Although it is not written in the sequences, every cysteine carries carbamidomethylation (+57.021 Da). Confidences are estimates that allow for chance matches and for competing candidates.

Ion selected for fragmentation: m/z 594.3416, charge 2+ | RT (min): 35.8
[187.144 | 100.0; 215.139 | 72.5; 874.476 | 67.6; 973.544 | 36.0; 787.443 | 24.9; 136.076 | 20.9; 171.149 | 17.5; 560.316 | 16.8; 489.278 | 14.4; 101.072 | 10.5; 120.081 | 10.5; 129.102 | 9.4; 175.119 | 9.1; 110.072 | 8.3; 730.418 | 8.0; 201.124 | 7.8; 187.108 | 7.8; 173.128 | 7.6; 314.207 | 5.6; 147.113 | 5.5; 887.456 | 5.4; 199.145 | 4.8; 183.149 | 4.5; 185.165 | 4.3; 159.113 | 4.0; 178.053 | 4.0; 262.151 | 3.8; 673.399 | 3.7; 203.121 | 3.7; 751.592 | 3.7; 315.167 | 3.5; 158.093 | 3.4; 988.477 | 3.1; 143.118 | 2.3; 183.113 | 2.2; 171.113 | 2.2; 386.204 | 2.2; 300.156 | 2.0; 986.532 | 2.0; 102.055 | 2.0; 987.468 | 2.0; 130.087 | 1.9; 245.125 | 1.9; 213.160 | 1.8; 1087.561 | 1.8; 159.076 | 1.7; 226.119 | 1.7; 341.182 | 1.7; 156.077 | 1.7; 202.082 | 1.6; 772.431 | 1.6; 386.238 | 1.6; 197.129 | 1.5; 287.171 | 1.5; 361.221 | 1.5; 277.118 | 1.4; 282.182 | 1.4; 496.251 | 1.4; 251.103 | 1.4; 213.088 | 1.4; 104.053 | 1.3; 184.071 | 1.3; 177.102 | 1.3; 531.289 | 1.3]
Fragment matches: 175.119 y1 | 262.151 y2 | 361.221 y3 | 489.278 y5 | 560.316 y6 | 673.399 y7 | 730.418 y8 | 787.443 y9 | 874.476 y10 | 973.544 y11 | 215.139 b2 | 314.207 b3 | 158.093 y1-NH3 | 245.125 y2-NH3 | 197.129 b2-H2O | 187.144 a2 | 143.118 internal GL-CO | 159.113 internal VS-CO | 171.113 internal GL | 184.071 internal SGG-H2O | 185.165 internal LV-CO | 187.108 internal VS | 202.082 internal SGG | 213.160 internal LV | 315.167 internal SGGL
Match: TLVSGGLAGAVSR (99%)
Chemical formula: C50H90N16O17
Calculated monoisotopic mass: 1186.6670 Da
Precursor error: +1.4 ppm
Cleavages seen: 10 of 12
Observed mass: 1186.669 Da
Residues the ladder does not order: T1-L2, G9-A10

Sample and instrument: Taxon: Macrostomum lignano. Recorded for this sample: strain: DV1; material: tail tissue; extract: deglycosylated. The protein sample was treated with trypsin for digestion. Fragmentation: HCD; instrument: Q Exactive.